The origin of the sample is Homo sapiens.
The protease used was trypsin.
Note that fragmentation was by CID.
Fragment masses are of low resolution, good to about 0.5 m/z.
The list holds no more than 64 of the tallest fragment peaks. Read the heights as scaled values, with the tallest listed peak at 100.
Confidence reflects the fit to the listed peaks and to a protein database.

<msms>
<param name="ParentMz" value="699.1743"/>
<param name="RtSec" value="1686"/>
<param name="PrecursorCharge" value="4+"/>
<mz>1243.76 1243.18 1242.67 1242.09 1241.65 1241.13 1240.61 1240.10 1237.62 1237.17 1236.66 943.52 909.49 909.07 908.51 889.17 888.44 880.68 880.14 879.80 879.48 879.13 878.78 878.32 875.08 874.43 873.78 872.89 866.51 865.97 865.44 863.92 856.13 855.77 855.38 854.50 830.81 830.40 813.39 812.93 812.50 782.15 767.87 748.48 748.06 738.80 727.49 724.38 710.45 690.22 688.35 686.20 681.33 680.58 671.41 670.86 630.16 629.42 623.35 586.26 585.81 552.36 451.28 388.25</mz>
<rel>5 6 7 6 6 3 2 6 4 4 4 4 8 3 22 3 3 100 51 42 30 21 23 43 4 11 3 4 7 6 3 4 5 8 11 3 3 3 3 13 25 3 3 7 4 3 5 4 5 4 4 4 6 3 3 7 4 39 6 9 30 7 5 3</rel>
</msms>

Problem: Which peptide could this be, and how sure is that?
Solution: [TMTpro]-TSSGTK[TMTpro]PSVK[TMTpro]PTSATK[TMTpro]
ID confidence: high

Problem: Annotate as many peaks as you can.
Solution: y1 451.28; y3 623.35; y4 710.45; y6 908.51; y10++ 812.50; b6++ 585.81; b9++ 727.49; b10+++ 629.42

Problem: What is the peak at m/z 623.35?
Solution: That peak, m/z 623.35, is y3: the last 3 residues (ATK), charge 1+.